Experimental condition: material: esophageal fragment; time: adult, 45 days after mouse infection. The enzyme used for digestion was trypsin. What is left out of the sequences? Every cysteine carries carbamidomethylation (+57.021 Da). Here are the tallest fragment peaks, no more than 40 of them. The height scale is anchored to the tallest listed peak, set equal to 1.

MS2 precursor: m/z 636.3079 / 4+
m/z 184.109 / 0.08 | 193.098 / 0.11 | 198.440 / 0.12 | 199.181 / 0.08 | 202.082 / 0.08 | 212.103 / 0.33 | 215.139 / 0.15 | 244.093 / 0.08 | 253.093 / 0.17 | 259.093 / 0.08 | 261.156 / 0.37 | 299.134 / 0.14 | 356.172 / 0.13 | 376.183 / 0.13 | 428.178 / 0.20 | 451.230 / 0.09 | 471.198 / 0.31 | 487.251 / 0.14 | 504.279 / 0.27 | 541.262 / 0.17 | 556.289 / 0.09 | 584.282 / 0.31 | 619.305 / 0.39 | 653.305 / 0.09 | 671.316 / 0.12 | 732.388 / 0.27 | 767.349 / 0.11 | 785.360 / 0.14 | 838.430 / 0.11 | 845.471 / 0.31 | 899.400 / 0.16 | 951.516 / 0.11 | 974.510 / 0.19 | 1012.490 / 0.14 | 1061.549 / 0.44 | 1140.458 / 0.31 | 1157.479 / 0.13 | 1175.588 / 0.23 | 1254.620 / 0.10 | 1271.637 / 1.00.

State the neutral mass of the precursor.
The calculation (m/z − 1.00728) × 4 returns 2541.202 Da.

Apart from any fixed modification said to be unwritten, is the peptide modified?
No.

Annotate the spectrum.
261.156 (y2), 376.183 (y3), 504.279 (y4), 619.305 (y5), 732.388 (y6), 845.471 (y7), 974.510 (y8), 1061.549 (y9), 1175.588 (y10), 356.172 (b3), 471.198 (b4), 584.282 (b5), 671.316 (b6), 785.360 (b7), 899.400 (b8), 1157.479 (b10), 487.251 (y4-17), 1254.620 (y11-18), 653.305 (b6-18), 767.349 (b7-18), 1140.458 (b10-17), 556.289 (a5), 184.109 (int PN-28), 202.082 (int SN), 212.103 (int PN), 244.093 (int NE), 253.093 (int HD), 259.093 (int EE), 299.134 (int PNS), 428.178 (int PNSE), 541.262 (int PNSEL)

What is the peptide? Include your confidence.
AFHDLSNNEELPNSELIDKDNK, probability 99%

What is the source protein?
Protein transport protein sec16 (A0A5K4FBX4), residues 388 to 409 (shared; other genes: 1).

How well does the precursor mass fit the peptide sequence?
The calculated value is m/z 636.3069, and the resulting error is +1.6 ppm.

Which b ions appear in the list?
b3, b4, b5, b6, b7, b8 and b10.